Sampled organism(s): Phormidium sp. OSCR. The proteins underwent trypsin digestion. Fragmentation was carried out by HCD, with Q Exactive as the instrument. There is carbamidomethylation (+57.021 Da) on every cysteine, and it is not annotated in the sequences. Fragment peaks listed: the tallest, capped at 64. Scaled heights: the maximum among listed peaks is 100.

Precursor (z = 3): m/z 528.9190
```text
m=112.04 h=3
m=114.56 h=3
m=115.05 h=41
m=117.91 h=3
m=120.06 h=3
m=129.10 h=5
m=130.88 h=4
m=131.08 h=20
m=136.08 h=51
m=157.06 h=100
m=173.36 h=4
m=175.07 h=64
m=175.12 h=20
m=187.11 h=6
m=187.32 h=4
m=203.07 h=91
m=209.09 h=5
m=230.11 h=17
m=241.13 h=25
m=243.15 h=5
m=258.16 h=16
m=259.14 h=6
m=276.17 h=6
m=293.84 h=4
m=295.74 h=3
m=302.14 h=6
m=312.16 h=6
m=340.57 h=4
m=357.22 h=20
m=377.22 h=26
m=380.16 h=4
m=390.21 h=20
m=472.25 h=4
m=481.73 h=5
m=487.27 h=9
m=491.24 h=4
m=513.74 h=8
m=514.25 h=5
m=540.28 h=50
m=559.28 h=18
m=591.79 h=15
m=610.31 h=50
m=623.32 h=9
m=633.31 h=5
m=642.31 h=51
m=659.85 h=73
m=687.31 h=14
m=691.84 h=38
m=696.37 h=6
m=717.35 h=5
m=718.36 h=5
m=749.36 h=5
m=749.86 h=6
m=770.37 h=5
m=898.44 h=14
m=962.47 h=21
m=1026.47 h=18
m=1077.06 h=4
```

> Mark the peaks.
175.12 is y1 | 276.17 is y2 | 377.22 is y3 | 540.28 is y4 | 687.31 is y5 | 691.84 is y12++ | 749.36 is y13++ | 203.07 is b2 | 898.44 is b9 | 258.16 is y2-H2O | 259.14 is y2-NH3 | 623.32 is y5-CH4SO | 659.85 is y12-CH4SO++ | 175.07 is a2 | 136.08 is Y immonium | 749.86 is y13++ M+1

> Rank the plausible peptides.
1. SDITRPGGNM[Oxidation]YTTR	0.99

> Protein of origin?
Allophycocyanin subunit beta (NIES30_01780, A0A1U7JAP1, Phormidium tenue), residues 63 to 76.

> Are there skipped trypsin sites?
No, none.

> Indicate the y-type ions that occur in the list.
y1, y2, y3, y4, y5, y12 and y13.

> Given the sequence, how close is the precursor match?
Calculated m/z 528.9193 implies an error of -0.7 ppm.